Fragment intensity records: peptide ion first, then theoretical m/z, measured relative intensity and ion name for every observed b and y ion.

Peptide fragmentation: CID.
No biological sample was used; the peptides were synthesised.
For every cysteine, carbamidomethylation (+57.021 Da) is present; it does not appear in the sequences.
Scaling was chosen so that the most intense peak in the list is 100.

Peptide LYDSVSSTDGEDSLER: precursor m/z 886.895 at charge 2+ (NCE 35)
277.155;2 b2
304.162;3 y2
392.182;6 b3
417.246;4 y3
479.214;4 b4
504.278;11 y4
511.225;1 y9++
578.282;10 b5
598.257;1 y11++
619.305;16 y5
665.314;6 b6
691.307;1 y13++
748.347;7 y6
748.821;7 y14++
752.346;3 b7
805.369;28 y7
830.353;4 y15++
853.394;3 b8
920.396;26 y8
968.421;10 b9
1021.443;20 y9
1025.442;1 b10
1108.475;33 y10
1154.485;6 b11
1195.507;100 y11
1269.512;5 b12
1294.576;7 y12
1356.544;2 b13
1381.608;8 y13
1469.628;2 b14
1496.635;7 y14
1598.670;3 b15

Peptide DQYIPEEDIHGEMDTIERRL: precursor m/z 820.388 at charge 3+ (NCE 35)
244.093;3 b2
287.177;1 y4++
288.203;1 y2
394.243;1 y6++
407.156;10 b3
444.304;1 y3
517.277;1 y8++
520.240;4 b4
573.347;1 y4
610.309;1 y10++
617.293;1 b5
649.288;1 b11++
678.838;1 y11++
686.431;1 y5
713.810;1 b12++
735.380;3 y12++
746.336;1 b6
779.330;1 b13++
787.478;1 y6
792.894;2 y13++
836.843;1 b14++
857.415;1 y14++
875.378;1 b7
887.367;1 b15++
902.505;1 y7
921.936;1 y15++
943.909;1 b16++
970.463;100 y16++
990.405;1 b8
1008.431;1 b17++
1027.005;11 y17++
1033.546;1 y8
1086.481;1 b18++
1103.489;1 b9
1108.536;13 y18++
1162.589;1 y9
1164.532;1 b19++
1172.566;1 y19++
1219.610;1 y10
1240.548;1 b10
1297.570;1 b11
1356.669;1 y11
1469.753;1 y12
1672.680;1 b14
1773.727;1 b15

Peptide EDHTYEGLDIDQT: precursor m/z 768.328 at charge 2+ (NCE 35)
245.077;1 b2
248.124;4 y2
363.151;16 y3
382.136;2 b3
388.148;1 b6++
473.201;3 b8++
476.235;7 y4
483.183;3 b4
530.715;7 b9++
587.257;14 b10++
591.262;24 y5
644.770;25 b11++
646.247;19 b5
646.294;19 y11++
704.346;4 y6
708.799;100 b12++
761.368;1 y7
775.289;10 b6
832.311;4 b7
890.410;15 y8
945.395;78 b8
1053.474;2 y9
1060.422;37 b9
1154.521;2 y10
1173.506;81 b10
1288.533;32 b11
1291.580;1 y11
1406.607;1 y12
1416.591;1 b12

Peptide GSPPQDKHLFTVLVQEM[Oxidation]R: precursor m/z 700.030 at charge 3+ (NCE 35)
226.102;1 y3++
242.114;2 b3
290.131;1 y4++
322.154;3 y2
339.166;1 b4
396.208;2 y6++
424.206;2 b8++
445.742;1 y7++
451.197;6 y3
467.225;2 b5
480.749;11 b9++
496.266;3 y8++
554.283;13 b10++
569.800;2 y9++
579.255;19 y4
582.252;13 b6
604.807;9 b11++
626.342;5 y10++
654.341;24 b12++
678.324;100 y5
710.883;12 b13++
758.919;6 y12++
760.417;20 b14++
791.408;25 y6
816.432;6 y13++
824.446;8 b15++
847.406;2 b8
880.462;3 y14++
888.968;7 b16++
890.476;12 y7
928.988;9 y15++
960.490;3 b9
962.485;6 b17++
977.514;4 y16++
991.524;13 y8
1107.558;1 b10
1138.593;9 y9
1208.606;1 b11
1251.677;1 y10
1307.674;1 b12
1388.735;1 y11
1519.827;1 b14

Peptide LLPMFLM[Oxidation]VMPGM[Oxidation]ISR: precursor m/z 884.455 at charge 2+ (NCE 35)
262.151;3 y2
324.228;3 b3
375.235;5 y3
404.196;1 y7++
455.269;2 b4
522.270;4 y4
527.248;2 y9++
579.292;3 y5
602.337;15 b5
657.324;26 y11++
676.345;65 y6
715.421;16 b6
771.371;100 y13++
807.385;11 y7
862.457;51 b7
906.454;5 y8
961.525;4 b8
1053.489;27 y9
1092.565;60 b9
1166.573;19 y10
1189.618;2 b10
1246.640;7 b11
1313.641;10 y11
1393.675;5 b12
1444.682;1 y12
1506.759;8 b13
1541.735;5 y13
1593.791;5 b14
1654.819;1 y14

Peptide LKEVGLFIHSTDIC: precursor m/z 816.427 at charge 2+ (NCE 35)
242.186;2 b2
292.133;7 y2
371.229;6 b3
394.239;1 b7++
407.159;1 y3
423.195;1 y7++
470.297;6 b4
496.729;1 y8++
508.207;1 y4
519.311;1 b9++
527.319;5 b5
553.271;1 y9++
562.827;1 b10++
595.239;7 y5
613.351;2 b11++
631.316;1 y11++
640.403;16 b6
670.864;33 b12++
695.837;2 y12++
727.406;100 b13++
732.298;29 y6
759.885;6 y13++
787.471;14 b7
845.382;12 y7
900.555;24 b8
992.451;24 y8
1037.614;20 b9
1105.535;5 y9
1124.646;5 b10
1162.556;22 y10
1225.694;5 b11
1261.625;10 y11
1340.721;18 b12
1390.667;13 y12
1453.805;13 b13

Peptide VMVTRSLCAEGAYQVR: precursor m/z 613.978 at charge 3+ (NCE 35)
175.119;1 y1
231.116;8 b2
274.187;6 y2
283.158;2 y4++
294.170;1 b5++
318.677;1 y5++
330.185;2 b3
347.188;1 y6++
394.228;1 b7++
402.246;10 y3
411.709;2 y7++
431.232;1 b4
447.227;3 y8++
474.244;7 b8++
509.762;9 b9++
527.243;8 y9++
565.309;47 y4
574.284;47 b10++
583.785;2 y10++
587.333;3 b5
602.794;13 b11++
636.346;11 y5
638.313;22 b12++
674.365;2 b6
693.368;52 y6
705.351;4 y12++
719.844;8 b13++
755.875;22 y13++
783.874;15 b14++
787.449;7 b7
805.409;100 y14++
822.410;10 y7
833.408;18 b15++
870.930;4 y15++
893.448;7 y8
947.480;4 b8
1018.517;3 b9
1053.478;2 y9
1147.560;1 b10
1204.581;1 b11
1253.594;1 y11
1275.618;1 b12

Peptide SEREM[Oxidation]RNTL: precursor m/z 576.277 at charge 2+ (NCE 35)
217.082;6 b2
233.150;5 y2
252.150;1 y4++
347.193;1 y3
373.183;12 b3
390.189;2 y6++
403.185;16 b6++
460.206;19 b7++
468.240;100 y7++
502.226;77 b4
503.294;17 y4
510.730;21 b8++
532.761;6 y8++
649.261;3 b5
650.329;38 y5
779.372;6 y6
805.362;2 b6
919.405;1 b7

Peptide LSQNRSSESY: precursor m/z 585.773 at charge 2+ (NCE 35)
182.081;16 y1
201.123;6 b2
269.113;65 y2
329.182;3 b3
364.664;1 y6++
387.199;2 b7++
398.156;5 y3
421.686;2 y7++
443.225;11 b4
451.720;11 b8++
485.188;3 y4
485.715;32 y8++
495.236;87 b9++
529.231;17 y9++
572.220;12 y5
599.326;25 b5
686.358;17 b6
728.321;8 y6
773.390;28 b7
842.364;22 y7
902.433;100 b8
970.422;16 y8
989.465;22 b9
1057.454;9 y9

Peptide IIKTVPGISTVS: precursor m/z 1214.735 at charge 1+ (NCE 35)
355.270;2 b3
393.198;1 y4
456.318;3 b4
506.282;1 y5
555.386;14 b5
563.304;1 y6
652.439;1 b6
660.356;100 y7
709.461;2 b7
759.425;8 y8
822.545;20 b8
860.472;2 y9
909.577;11 b9
988.567;14 y10
1010.624;9 b10
1101.651;1 y11
1109.693;63 b11

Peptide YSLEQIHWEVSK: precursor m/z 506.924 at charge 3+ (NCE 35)
147.113;1 y1
167.110;1 y3++
231.632;1 y4++
234.145;1 y2
251.103;11 b2
324.671;1 y5++
333.213;1 y3
364.187;1 b3
393.201;3 y6++
436.219;1 b7++
449.743;4 y7++
462.256;1 y4
493.229;1 b4
513.772;2 y8++
529.259;1 b8++
578.293;17 y9++
593.780;1 b9++
621.288;1 b5
634.835;100 y10++
643.314;1 b10++
648.335;3 y5
678.351;55 y11++
686.830;1 b11++
734.372;1 b6
785.394;2 y6
871.431;1 b7
898.478;1 y7
1026.537;1 y8
1155.579;1 y9
1186.553;1 b9

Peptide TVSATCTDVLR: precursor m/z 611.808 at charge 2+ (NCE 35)
175.119;1 y1
201.123;17 b2
288.155;10 b3
288.203;10 y2
302.177;1 y5++
359.193;3 b4
382.192;1 y6++
387.271;5 y3
432.716;6 y7++
460.240;6 b5
502.298;25 y4
511.750;46 y9++
561.285;2 y10++
603.346;51 y5
620.271;1 b6
721.319;1 b7
763.377;23 y6
836.345;3 b8
864.424;29 y7
935.414;16 b9
935.461;16 y8
1022.494;100 y9
1048.498;3 b10
1121.562;1 y10

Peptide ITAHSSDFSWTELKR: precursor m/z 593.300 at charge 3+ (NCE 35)
175.119;4 y1
212.121;1 b4++
215.139;5 b2
255.637;1 b5++
273.174;1 y4++
286.176;1 b3
299.153;1 b6++
303.214;6 y2
323.698;9 y5++
356.667;1 b7++
416.298;31 y3
416.737;31 y6++
423.235;8 b4
430.201;1 b8++
460.253;13 y7++
473.717;2 b9++
510.267;16 b5
533.788;57 y8++
545.341;31 y4
566.757;12 b10++
597.299;1 b6
617.280;3 b11++
634.817;19 y10++
646.388;58 y5
678.333;90 y11++
681.802;2 b12++
712.326;21 b7
738.344;18 b13++
746.863;68 y12++
782.381;100 y13++
802.391;3 b14++
832.468;37 y6
832.905;37 y14++
859.394;10 b8
919.500;8 y7
946.427;17 b9
1066.568;4 y8
1132.506;3 b10
1181.595;1 y9
1233.553;1 b11
1268.627;2 y10
1355.659;2 y11
1362.596;1 b12
1475.680;1 b13

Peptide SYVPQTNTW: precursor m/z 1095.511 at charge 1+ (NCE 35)
350.171;1 b3
447.224;1 b4
521.235;1 y4
575.282;1 b5
649.294;1 y5
676.330;2 b6
746.347;100 y6
790.373;4 b7
845.415;9 y7
891.421;7 b8